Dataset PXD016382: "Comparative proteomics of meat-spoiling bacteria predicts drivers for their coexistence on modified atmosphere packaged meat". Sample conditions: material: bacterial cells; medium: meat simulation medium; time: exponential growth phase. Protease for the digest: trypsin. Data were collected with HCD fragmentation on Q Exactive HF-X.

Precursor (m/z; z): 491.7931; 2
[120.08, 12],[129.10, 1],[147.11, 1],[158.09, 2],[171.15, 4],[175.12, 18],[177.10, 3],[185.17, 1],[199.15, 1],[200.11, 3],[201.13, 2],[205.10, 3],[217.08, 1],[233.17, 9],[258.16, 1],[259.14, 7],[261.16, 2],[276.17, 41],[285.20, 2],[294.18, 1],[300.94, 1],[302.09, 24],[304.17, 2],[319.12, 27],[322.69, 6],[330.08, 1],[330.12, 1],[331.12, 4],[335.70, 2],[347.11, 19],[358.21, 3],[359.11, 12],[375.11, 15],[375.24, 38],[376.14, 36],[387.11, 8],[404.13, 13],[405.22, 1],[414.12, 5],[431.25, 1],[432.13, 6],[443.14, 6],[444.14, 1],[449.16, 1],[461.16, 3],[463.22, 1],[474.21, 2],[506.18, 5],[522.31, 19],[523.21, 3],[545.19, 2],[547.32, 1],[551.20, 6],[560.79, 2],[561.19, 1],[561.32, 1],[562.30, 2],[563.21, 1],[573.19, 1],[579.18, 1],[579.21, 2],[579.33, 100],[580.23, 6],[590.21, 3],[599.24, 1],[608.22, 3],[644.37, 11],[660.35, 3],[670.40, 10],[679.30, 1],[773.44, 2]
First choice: AGAIPSIPTR
Certainty: 90%
Not ruled out: none close
Mods: none
Explained intensity: 15%
Bond coverage: 4 of 9
Observed mass: 981.572 Da
Interpreted peaks: y2 276.17 | y1 175.12 | y6 670.40 | y2-NH3 259.14 | b3 200.11 | y1-NH3 158.09 | y6²⁺ 335.70 | y2-H2O 258.16